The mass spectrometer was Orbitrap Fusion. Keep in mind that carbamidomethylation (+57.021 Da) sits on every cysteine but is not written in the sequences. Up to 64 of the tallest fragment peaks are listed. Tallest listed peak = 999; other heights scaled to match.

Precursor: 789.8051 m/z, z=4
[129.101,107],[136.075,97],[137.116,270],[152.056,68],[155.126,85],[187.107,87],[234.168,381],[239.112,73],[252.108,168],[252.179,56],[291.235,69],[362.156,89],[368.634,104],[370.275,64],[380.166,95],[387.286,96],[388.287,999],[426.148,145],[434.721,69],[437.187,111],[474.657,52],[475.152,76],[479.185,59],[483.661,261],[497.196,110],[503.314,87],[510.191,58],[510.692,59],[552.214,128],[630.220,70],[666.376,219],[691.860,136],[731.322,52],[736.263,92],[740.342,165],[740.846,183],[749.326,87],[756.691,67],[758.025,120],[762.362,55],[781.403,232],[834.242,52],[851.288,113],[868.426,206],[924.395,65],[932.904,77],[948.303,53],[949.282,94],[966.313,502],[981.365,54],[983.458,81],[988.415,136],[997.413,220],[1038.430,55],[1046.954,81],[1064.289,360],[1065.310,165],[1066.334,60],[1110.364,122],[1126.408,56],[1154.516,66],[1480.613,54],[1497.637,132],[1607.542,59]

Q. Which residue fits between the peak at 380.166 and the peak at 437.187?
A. The residue mass of glycine (G) is 57.021, which matches the gap of 57.021.

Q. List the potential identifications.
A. HNQGDS[Phospho]DDDVEETHPMDGNDSDYDPK[Label:13C(6)15N(2)]K[Label:13C(6)15N(2)]
Assignment confidence: 99%

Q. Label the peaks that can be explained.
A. 136.08 -> imm. Y | 137.12 -> y1-H2O | 155.13 -> y1 | 234.17 -> PK[Label:13C(6)15N(2)] internal | 239.11 -> TH internal | 252.11 -> b2 | 291.24 -> y2 | 362.16 -> b3-H2O | 368.63 -> b7-H3PO4++ | 370.28 -> y3-H2O | 380.17 -> b3 | 388.29 -> y3 | 426.15 -> b8-H3PO4++ | 434.72 -> y7++ | 437.19 -> b4 | 483.66 -> b9-H3PO4++ | 497.20 -> EETH internal | 503.31 -> y4 | 552.21 -> b5 | 630.22 -> PMDGND internal | 666.38 -> y5 | 736.26 -> b7-H3PO4 | 749.33 -> y13++ | 781.40 -> y6 | 834.24 -> b7 | 851.29 -> b8-H3PO4 | 868.43 -> y7 | 932.90 -> y16++ | 966.31 -> b9-H3PO4 | 981.37 -> b18-H3PO4++ | 983.46 -> y8 | 988.42 -> y17-H2O++ | 997.41 -> y17++ | 1046.95 -> y18++ | 1064.29 -> b9 | 1065.31 -> b9 M+1 | 1154.52 -> y10 | 1480.61 -> y13-NH3 | 1497.64 -> y13